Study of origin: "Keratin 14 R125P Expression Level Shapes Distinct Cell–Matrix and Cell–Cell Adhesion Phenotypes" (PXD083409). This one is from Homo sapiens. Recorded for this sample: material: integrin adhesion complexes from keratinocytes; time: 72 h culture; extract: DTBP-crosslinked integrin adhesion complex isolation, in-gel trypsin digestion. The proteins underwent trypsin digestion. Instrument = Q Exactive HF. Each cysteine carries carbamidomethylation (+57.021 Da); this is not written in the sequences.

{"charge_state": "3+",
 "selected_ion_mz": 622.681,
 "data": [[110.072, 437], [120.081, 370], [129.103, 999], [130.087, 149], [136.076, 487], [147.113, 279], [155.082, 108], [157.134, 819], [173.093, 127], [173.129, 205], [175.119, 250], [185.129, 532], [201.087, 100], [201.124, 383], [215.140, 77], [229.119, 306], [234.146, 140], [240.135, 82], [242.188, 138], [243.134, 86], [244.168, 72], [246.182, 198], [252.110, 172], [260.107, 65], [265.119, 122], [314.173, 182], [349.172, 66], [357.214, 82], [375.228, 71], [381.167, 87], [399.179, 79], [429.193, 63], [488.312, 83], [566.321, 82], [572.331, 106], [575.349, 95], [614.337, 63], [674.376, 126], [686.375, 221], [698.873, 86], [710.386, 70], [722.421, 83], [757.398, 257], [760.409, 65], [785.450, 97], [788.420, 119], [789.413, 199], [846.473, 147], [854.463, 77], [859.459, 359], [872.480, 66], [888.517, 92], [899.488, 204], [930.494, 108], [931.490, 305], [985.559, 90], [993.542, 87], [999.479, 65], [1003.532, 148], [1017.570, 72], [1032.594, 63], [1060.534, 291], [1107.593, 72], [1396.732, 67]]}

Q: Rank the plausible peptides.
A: VELKPGETLNVNFHLR [secure, 99%]

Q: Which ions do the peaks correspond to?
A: 110.072 [imm(H)]; 201.124 [a(2)]; 120.081 [imm(F)]; 229.119 [b(2)]; 175.119 [y(1)]; 686.375 [y(5)]; 899.488 [y(7)]; 572.331 [y(4)]; 785.450 [y(6)]; 698.873 [y(12) 2+]; 399.179 [int. NFH]; 854.463 [b(8)]; 1396.732 [y(12)]

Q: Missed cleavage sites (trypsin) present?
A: It has none.